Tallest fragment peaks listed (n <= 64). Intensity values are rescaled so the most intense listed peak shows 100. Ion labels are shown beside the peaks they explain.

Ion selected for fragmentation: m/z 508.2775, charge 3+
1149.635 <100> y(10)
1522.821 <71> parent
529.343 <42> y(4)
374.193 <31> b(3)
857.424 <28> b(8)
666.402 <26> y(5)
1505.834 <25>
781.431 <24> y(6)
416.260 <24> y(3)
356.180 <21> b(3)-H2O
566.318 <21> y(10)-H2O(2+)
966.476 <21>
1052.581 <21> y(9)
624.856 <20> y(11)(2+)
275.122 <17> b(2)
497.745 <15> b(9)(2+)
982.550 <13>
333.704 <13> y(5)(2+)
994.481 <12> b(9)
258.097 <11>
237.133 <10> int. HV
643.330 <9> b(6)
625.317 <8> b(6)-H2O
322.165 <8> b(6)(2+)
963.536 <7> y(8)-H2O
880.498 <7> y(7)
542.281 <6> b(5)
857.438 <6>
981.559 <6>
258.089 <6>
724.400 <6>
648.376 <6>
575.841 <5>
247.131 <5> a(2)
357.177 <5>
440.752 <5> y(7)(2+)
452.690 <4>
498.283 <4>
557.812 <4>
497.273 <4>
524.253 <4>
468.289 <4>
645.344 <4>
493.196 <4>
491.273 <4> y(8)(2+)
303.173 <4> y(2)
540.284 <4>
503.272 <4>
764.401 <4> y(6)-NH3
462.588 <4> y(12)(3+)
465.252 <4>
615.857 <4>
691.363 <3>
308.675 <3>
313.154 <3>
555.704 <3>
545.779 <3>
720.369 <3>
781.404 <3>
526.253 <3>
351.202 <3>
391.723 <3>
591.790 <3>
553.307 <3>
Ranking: {"HHVPATVDHIIQR": "99%"}
Formula: C67H107N23O18
Theoretical neutral mass: 1521.8164 Da
Mass error: -3.8 ppm
Matched intensity: 74%
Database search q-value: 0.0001
Source protein: Probable glycine dehydrogenase (decarboxylating) subunit 1 (gcvPA, B8H4V4)
Protein's organism: Caulobacter vibrioides
Residues whose order the peaks leave open: Q12-R13

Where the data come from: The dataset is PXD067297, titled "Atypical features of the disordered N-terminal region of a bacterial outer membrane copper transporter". The sample originates from Caulobacter vibrioides NA1000. Sample conditions: strain: NA1000; medium: PYE. For digestion, trypsin was used. The instrument was timsTOF Pro.